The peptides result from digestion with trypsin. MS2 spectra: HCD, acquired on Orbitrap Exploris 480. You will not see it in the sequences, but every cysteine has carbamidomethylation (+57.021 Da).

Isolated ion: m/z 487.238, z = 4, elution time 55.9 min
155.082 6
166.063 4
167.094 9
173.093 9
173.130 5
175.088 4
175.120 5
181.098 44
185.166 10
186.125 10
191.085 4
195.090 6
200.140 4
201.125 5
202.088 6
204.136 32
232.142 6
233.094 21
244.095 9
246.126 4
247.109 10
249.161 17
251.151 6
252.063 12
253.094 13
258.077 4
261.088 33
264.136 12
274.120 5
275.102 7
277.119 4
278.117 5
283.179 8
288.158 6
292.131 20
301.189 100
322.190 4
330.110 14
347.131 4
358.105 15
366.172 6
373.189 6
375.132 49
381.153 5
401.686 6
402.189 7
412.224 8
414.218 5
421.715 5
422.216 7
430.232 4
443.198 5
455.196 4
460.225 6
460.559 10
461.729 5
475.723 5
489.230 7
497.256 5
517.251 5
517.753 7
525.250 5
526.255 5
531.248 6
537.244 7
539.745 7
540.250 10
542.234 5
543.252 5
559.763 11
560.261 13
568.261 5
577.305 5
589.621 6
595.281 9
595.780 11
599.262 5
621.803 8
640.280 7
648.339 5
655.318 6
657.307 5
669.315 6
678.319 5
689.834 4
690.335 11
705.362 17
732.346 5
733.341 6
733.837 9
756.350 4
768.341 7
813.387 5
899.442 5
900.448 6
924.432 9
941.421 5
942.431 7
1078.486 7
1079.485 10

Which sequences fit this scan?
* YQYIHDQVGHGAFEPGK (99%)

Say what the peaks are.
y2-H2O+ 186.125
y2+ 204.136
a2+ 264.136
b2-H2O+ 274.120
b2-NH3+ 275.102
y3-H2O+ 283.179
b2+ 292.131
y3+ 301.189
internal-HDQ 381.153
b6-H2O++ 401.686
y4-H2O+ 412.224
internal-YIH 414.218
y8++ 421.715
internal-QVGH 422.216
y4+ 430.232
b3+ 455.196
y13+++ 460.225
y5+ 577.305
y6+ 648.339
y13++ 689.834
y7+ 705.362
y9+ 899.442